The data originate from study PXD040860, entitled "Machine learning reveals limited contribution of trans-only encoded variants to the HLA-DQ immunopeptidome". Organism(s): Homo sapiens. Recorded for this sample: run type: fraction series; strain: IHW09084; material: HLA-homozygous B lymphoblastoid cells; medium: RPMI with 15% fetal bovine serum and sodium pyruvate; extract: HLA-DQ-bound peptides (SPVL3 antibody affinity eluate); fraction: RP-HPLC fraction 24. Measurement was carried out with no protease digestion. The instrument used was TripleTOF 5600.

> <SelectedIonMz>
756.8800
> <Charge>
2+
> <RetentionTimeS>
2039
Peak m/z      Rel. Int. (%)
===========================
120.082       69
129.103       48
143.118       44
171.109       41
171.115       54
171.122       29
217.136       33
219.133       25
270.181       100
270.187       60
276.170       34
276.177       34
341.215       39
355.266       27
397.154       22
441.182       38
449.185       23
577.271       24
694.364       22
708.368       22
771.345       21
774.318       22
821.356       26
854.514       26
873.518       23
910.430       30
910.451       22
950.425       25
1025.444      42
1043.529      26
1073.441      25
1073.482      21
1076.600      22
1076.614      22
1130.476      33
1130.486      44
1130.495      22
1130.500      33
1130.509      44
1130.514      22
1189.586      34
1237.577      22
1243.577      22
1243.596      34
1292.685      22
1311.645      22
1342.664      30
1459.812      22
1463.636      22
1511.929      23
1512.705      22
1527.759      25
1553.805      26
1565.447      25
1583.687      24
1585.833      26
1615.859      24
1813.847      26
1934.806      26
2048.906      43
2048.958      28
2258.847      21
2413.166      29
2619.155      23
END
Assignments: 1073.482 y9+; 1130.500 y10+; 1243.577 y11+; 1342.664 y12+; 171.115 b2+; 270.181 b3+; 1076.614 b10+; 1292.685 b12+; 143.118 a2+; 120.082 imm. F
Assignment: VAVIGFFKDVESDS 90%
Modified residues: none
Formula: C69H105N15O23
Precursor mass error: -3.5 ppm
Share of listed intensity explained: 21%
Bonds covered: 6 of 13
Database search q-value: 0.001
Neutral mass: 1511.745 Da
Order not fixed by the main ion series: V1-A2, F6-V10, E11-S12, D13-S14